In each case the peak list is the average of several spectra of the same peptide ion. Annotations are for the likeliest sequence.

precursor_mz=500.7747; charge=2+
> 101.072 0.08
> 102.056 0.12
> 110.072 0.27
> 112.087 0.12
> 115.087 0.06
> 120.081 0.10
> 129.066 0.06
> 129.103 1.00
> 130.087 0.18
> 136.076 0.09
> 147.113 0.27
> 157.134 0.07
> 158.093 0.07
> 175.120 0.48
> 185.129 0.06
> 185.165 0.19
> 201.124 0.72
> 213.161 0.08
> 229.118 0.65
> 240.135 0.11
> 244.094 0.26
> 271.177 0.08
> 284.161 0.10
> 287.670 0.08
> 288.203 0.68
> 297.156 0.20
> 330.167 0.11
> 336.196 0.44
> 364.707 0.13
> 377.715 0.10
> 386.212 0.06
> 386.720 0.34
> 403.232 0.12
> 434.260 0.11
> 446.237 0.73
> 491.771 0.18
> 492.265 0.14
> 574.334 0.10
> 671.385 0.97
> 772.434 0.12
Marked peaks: y1 +R at 175.12, y4 +PSS at 446.24, y5 +K at 574.33, y5++ at 287.67, y6 +P at 671.39, y6++ at 336.20, y7 +T at 772.43, y7++ at 386.72, b2 +DL at 229.12, b3 +T at 330.17, y1-NH3 at 158.09, y7-H2O++ at 377.72, y8-H2O++ at 434.26, a2 at 201.12, p-H2O++ at 491.77, p-NH3++ at 492.27, immonium R-NH3 at 112.09
Best candidate: DLTPKPSSR (0.99)
Modified residues: none | Elemental formula: C42H73N13O15 | Calculated mass: 999.5349 Da | Explained intensity: 55%

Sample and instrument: The sample was sourced from Escherichia coli. Fragmentation mode: HCD.